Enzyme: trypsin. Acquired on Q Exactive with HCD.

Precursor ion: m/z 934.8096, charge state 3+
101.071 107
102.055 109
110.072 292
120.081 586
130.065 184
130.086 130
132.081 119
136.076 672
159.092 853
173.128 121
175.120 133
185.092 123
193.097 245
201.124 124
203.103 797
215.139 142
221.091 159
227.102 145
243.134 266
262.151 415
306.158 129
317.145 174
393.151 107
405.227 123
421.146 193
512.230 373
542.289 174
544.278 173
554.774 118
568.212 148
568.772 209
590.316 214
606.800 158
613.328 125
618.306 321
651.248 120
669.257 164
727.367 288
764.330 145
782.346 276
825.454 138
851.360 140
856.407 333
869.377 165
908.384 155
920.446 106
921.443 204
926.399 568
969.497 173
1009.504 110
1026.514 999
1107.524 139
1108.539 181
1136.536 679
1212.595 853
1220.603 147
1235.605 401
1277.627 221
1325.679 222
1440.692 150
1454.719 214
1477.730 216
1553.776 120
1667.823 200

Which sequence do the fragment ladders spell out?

The neutral mass calculated from the precursor m/z 934.8096 and charge 3+ is 2801.407 Da.

y series read C-terminus first; origin at water plus a proton (19.018):
y1 175.120: +156.102 = R
y2 306.158: +131.038 = M
y3 405.227: +99.069 = V
y4 542.289: +137.062 = H
y5 613.328: +71.039 = A
y6 727.367: +114.039 = N
y7 856.407: +129.040 = E
y8 969.497: +113.090 = L/I
y9 1026.514: +57.017 = G
y10 1212.595: +186.081 = W
y11 1325.679: +113.084 = L/I
y12 1454.719: +129.040 = E
Delta (MH+ - last y): 1347.70 = an unassigned stretch

b ions in order from the N-terminus, measured from a proton (1.007):
b(n) 421.146: +420.139 = an unassigned stretch
b(n) 568.212: +147.066 = F
b(n) 669.257: +101.045 = T
b(n) 782.346: +113.089 = L/I
b(n) 869.377: +87.031 = S
b(n) 926.399: +57.022 = G
b(n) 1136.536: +210.137 = tentatively L/I + P, order unknown
b(n) 1235.605: +99.069 = V
b(n) 1477.730: +242.125 = tentatively E + L/I, or K + N, order unknown

The complement of y 1454.719 lies 113.10 from b 1235.605: L/I

What the steps support is <420.139>FTLSG<210.137>VLELWGLENAHVMR; they leave the rest open. L stands for leucine or isoleucine, which have the same mass.

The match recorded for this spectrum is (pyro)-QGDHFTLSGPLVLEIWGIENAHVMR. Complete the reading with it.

420.139 Da is (pyro)-QGDH, whose residues add up to 420.139.
210.137 Da is PL, whose residues add up to 210.137.
Peptide mass: 2801.396 Da (calculated).

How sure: very strong
Ion assignments: 175.120 is y1, 306.158 is y2, 405.227 is y3, 542.289 is y4, 613.328 is y5, 727.367 is y6, 856.407 is y7, 969.497 is y8, 1026.514 is y9, 1212.595 is y10, 606.800 is y10^2+, 1325.679 is y11, 1454.719 is y12, 421.146 is b4, 568.212 is b5, 669.257 is b6, 782.346 is b7, 869.377 is b8, 926.399 is b9, 512.230 is b10^2+, 1136.536 is b11, 568.772 is b11^2+, 1235.605 is b12, 618.306 is b12^2+, 1477.730 is b14, 651.248 is b6-H2O, 764.330 is b7-H2O, 851.360 is b8-H2O, 908.384 is b9-H2O, 393.151 is a4, 1108.539 is a11, 173.128 is LS-CO internal, 201.124 is LS internal, 215.139 is TL internal, 243.134 is LE internal, 101.071 is imm(Q), 102.055 is imm(E), 110.072 is imm(H), 120.081 is imm(F), 159.092 is imm(W)